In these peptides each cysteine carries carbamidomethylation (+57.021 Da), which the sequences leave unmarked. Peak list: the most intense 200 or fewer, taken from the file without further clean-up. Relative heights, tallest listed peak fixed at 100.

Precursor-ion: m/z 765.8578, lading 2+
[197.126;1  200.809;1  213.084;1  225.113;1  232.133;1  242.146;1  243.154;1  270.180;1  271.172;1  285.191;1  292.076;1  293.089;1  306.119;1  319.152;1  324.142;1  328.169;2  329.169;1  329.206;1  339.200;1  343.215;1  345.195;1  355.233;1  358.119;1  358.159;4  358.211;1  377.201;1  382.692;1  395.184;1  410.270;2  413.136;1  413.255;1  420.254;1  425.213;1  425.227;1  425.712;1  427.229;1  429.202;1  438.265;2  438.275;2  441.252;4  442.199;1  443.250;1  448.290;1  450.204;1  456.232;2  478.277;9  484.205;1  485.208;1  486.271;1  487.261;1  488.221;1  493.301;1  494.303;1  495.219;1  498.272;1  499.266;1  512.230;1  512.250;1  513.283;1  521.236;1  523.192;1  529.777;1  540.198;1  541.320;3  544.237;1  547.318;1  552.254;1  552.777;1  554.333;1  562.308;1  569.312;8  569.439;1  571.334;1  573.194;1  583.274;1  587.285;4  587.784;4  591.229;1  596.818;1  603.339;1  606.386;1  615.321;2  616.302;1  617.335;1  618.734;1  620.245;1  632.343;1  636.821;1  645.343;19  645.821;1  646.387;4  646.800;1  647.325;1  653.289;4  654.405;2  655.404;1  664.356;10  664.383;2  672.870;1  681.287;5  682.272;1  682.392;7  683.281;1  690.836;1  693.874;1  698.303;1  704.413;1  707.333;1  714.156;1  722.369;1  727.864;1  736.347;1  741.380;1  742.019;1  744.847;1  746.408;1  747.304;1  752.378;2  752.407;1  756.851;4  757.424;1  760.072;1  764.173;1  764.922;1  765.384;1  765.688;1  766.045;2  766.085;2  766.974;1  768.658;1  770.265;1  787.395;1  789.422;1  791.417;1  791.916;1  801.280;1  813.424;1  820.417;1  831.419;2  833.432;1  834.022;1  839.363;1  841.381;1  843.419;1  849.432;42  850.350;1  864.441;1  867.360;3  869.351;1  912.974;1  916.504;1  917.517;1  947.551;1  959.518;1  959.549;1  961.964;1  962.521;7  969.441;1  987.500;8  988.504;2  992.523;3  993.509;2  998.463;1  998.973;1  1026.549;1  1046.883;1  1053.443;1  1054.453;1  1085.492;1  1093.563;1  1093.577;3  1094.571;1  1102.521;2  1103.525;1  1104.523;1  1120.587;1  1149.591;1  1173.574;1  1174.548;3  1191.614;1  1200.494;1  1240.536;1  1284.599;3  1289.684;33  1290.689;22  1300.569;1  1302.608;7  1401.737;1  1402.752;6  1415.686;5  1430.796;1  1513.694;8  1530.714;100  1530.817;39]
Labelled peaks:
478.277: y4
664.356: y5 +W
987.500: y7 +HW
1102.521: y8 +D
1173.574: y9 +A
587.285: y9^2
1302.608: y10 +E
1415.686: y11 +L
358.159: b3 +DLE
429.202: b4 +A
681.287: b6 +DH
867.360: b7 +W
1053.443: b8 +W
1200.494: b9 +F
647.325: y5-NH3
1085.492: y8-NH3
1284.599: y10-H2O
653.289: a6
839.363: a7
756.851: parent-H2O^2
1530.714: parent
587.784: y9^2+i
988.504: y7+i
1054.453: b8+i
1103.525: y8+i
1104.523: y8+2i
Match: DLEADHWWFVGR 99%
Modifications: none; Molecular formula: C72H95N19O19; Monoisotopic mass: 1529.7052 Da; Error: -2.7 ppm; Intensity explained: 34%; Bonds covered: 9 of 11; Taxon: Caulobacter vibrioides; Stretches of unproven order: V10-R12

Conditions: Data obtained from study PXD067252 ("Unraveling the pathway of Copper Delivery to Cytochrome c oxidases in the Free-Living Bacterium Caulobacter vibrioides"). Biological source: Caulobacter vibrioides NA1000. Recorded for this sample: strain: NA1000; material: whole cells. Enzymatic digestion was performed using trypsin. Analysis was carried out on timsTOF Pro.